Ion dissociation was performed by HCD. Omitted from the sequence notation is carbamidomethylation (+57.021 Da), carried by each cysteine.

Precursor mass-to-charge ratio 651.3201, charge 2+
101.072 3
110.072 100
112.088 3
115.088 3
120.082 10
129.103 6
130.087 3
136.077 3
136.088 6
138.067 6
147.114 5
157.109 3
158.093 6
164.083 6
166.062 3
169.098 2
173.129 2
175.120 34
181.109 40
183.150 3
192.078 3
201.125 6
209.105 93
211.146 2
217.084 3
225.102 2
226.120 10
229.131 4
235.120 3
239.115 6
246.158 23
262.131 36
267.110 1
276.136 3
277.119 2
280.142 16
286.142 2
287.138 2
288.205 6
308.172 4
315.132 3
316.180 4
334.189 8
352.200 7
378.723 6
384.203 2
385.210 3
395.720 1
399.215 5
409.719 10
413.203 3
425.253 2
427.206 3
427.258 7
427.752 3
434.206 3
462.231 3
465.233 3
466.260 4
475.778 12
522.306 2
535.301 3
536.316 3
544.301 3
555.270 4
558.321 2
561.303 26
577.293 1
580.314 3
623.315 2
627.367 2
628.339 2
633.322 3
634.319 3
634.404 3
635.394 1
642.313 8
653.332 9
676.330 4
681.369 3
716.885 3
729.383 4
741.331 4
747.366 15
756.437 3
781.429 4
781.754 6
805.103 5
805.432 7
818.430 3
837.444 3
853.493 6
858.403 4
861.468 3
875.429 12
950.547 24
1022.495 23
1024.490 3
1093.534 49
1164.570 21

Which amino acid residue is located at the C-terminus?
Arginine, i.e. R.

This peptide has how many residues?
Length: 12 residues.

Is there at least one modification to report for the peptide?
None to report.

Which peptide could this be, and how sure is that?
HAAFQADVSEAR
Reliability: confident

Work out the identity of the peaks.
m/z 110.072: immonium H
m/z 209.105: b2
m/z 1093.534: y10
m/z 181.109: a2
m/z 262.131: b3-H2O
m/z 175.120: y1
m/z 561.303: y5
m/z 246.158: y2
m/z 1022.495: y9
m/z 1164.570: y11
m/z 280.142: b3
m/z 747.366: y7
m/z 875.429: y8
m/z 120.082: immonium F
m/z 642.313: p-H2O(2+)
m/z 158.093: y1-NH3
m/z 399.215: a4
m/z 676.330: y6
m/z 858.403: y8-NH3
m/z 555.270: b5
m/z 741.331: b7
m/z 229.131: y2-NH3
m/z 462.231: y4
m/z 427.206: b4
m/z 112.088: immonium R-NH3
m/z 157.109: y1-H2O
m/z 217.084: int SE
m/z 101.072: immonium Q
m/z 276.136: int FQ
m/z 315.132: int QAD
m/z 286.142: int ADV

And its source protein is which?
(3R)-3-hydroxyacyl-CoA dehydrogenase (HSD17B8, Q92506), residues 69 to 80.

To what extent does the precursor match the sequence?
+7.4 ppm, based on a calculated m/z of 651.3153.